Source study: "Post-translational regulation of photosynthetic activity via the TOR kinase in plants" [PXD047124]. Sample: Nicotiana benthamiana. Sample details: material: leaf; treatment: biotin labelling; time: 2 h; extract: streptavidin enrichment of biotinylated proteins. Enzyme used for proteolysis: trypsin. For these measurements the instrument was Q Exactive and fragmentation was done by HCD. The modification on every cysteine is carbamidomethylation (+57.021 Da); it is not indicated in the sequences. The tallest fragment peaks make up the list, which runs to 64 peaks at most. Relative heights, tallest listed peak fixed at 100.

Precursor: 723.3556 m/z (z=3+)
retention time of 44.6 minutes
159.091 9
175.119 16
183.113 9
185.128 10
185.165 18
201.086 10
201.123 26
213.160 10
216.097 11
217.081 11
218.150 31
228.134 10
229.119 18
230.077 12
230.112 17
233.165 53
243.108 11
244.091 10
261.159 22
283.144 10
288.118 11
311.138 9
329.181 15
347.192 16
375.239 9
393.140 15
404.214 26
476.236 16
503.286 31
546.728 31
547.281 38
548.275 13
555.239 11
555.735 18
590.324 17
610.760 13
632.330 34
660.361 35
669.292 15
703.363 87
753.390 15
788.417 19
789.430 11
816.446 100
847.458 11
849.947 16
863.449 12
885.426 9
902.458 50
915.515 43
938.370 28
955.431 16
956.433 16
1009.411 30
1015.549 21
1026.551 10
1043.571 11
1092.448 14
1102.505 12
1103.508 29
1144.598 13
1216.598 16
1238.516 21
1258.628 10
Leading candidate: LFSEATNFNELNQLAEEAK
Confidence: very strong
Could also be: none found
Molecular formula: C95H146N24O34
Error: +0.8 ppm
Intensity explained: 38%
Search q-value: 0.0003
Precursor neutral mass: 2167.045 Da
Residues the ladder does not order: L1-F2, S3-A5, T6-N7, A18-K19
Fragment ions: y2 = 218.150 | y3 = 347.192 | y4 = 476.236 | y5 = 547.281 | y6 = 660.361 | y7 = 788.417 | y8 = 902.458 | y9 = 1015.549 | y10 = 1144.598 | y11 = 1258.628 | y12²⁺ = 703.363 | b2 = 261.159 | b5 = 548.275 | y2-NH3 = 201.123 | y3-H2O = 329.181 | y4-NH3²⁺ = 230.112 | y8-NH3 = 885.426 | a2 = 233.165 | int. SEA = 288.118